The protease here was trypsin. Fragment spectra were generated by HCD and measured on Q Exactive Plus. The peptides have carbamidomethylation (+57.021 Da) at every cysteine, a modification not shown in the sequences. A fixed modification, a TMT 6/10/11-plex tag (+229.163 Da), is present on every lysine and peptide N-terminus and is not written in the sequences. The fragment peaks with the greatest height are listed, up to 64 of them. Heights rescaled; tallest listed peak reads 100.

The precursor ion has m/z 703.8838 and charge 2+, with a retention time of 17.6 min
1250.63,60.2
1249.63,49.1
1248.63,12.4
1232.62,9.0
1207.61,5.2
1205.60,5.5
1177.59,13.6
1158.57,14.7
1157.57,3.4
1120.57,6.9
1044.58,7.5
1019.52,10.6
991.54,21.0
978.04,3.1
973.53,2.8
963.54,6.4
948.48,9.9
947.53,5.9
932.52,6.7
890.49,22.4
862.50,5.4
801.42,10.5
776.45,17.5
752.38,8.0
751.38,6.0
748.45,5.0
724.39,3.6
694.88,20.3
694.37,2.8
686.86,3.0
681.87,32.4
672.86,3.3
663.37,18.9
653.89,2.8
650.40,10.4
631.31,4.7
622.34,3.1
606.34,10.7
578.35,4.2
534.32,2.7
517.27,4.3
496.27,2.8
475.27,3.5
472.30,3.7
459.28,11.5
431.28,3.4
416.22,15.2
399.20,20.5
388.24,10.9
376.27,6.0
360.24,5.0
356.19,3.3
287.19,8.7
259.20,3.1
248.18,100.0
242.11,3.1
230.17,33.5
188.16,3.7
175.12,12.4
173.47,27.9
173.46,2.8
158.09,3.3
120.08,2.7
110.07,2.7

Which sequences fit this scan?
GTAFGLNTPGSR (prob. 99%)

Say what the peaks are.
Imm-F (120.08); y1-NH3 (158.09); y1 (175.12); cleaved tag (230.17); int. PGS (242.11); a1 (259.20); b1 (287.19); a2 (360.24); b2 (388.24); y4-NH3 (399.20); y4 (416.22); a3 (431.28); b3 (459.28); y5 (517.27); a4 (578.35); b4 (606.34); y6 (631.31); b5 (663.37); p-H2O^2 (694.88); a6 (748.45); b6 (776.45); y8 (801.42); b7 (890.49); y9 (948.48); a8 (963.54); b8-H2O (973.53); b8 (991.54); y10 (1019.52); y11 (1120.57)

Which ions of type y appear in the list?
y1, y4, y5, y6, y8, y9, y10 and y11.

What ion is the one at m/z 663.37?
Peak at m/z 663.37, assigned b5: the first 5 residues (GTAFG), charge 1+.

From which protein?
coproporphyrinogen oxidase (CTHT_0005000, G0RY10, Chaetomium thermophilum), residues 286 to 297.

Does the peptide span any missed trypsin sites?
It has none.